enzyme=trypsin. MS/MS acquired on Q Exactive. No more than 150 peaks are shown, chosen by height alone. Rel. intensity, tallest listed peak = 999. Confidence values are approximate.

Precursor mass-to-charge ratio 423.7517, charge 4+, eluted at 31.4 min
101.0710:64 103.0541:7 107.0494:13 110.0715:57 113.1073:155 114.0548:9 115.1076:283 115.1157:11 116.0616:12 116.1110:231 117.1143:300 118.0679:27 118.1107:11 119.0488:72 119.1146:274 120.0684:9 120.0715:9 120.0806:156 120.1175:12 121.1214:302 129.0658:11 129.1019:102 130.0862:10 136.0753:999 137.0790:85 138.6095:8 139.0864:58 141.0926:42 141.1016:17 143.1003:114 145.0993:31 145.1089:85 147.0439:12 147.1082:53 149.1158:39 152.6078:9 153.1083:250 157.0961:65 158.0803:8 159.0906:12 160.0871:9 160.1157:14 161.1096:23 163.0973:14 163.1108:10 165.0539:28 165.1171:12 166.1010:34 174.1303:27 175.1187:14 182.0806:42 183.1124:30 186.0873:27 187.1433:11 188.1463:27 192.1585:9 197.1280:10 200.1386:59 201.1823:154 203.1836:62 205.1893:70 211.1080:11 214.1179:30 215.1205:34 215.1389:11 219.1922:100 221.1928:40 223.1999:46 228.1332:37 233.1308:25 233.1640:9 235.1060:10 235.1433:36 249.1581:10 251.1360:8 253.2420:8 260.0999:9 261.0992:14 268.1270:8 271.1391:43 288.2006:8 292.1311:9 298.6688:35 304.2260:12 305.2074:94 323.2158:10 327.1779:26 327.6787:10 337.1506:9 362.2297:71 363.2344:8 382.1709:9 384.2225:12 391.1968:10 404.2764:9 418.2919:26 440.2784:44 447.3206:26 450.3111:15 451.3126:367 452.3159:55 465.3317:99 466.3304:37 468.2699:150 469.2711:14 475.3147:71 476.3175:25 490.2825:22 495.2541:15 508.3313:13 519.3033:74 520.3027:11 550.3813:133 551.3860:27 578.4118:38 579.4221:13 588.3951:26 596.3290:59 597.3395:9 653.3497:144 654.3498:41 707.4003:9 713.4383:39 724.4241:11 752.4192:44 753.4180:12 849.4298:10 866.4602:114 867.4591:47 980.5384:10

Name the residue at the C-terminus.
Lysine (K).

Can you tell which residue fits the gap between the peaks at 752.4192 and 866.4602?
Difference 114.0410, in line with asparagine (N) (residue mass 114.0429).

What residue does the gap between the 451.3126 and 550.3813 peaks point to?
The spacing comes out at 99.0687. That corresponds to valine (V), residue mass 99.0684.

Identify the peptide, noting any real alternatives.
{"[+304.2054]-YQGVNLYVK[+304.2054]": "99%"}

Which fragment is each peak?
Q immonium at 101.0710 | tag reporter at 113.1073 | tag reporter at 115.1076 | tag reporter at 115.1157 | tag reporter at 116.1110 | tag reporter at 117.1143 | tag reporter at 118.1107 | tag reporter at 119.1146 | tag reporter at 120.1175 | tag reporter at 121.1214 | GV-CO internal at 129.1019 | Y immonium at 136.0753 | Y immonium isotope at 137.0790 | GV internal at 157.0961 | QG internal at 186.0873 | NL-CO internal at 200.1386 | VN internal at 214.1179 | NL internal at 228.1332 | GVN internal at 271.1391 | intact tag at 305.2074 | GVNL internal at 384.2225 | NLY internal at 391.1968 | a1 at 440.2784 | y1 at 451.3126 | y1 isotope at 452.3159 | b1 at 468.2699 | b1 isotope at 469.2711 | y2 at 550.3813 | y2 isotope at 551.3860 | b2 at 596.3290 | b3 at 653.3497 | b3 isotope at 654.3498 | y3 at 713.4383 | a4 at 724.4241 | b4 at 752.4192 | b4 isotope at 753.4180 | b5-NH3 at 849.4298 | b5 at 866.4602 | b5 isotope at 867.4591

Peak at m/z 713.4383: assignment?
m/z 713.4383 is assigned as y3, that is, the last 3 residues (YVK), charge 1+.

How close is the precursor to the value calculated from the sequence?
Referenced to the computed m/z of 423.7540, the error is -5.4 ppm.

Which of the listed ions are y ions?
y1, y2 and y3.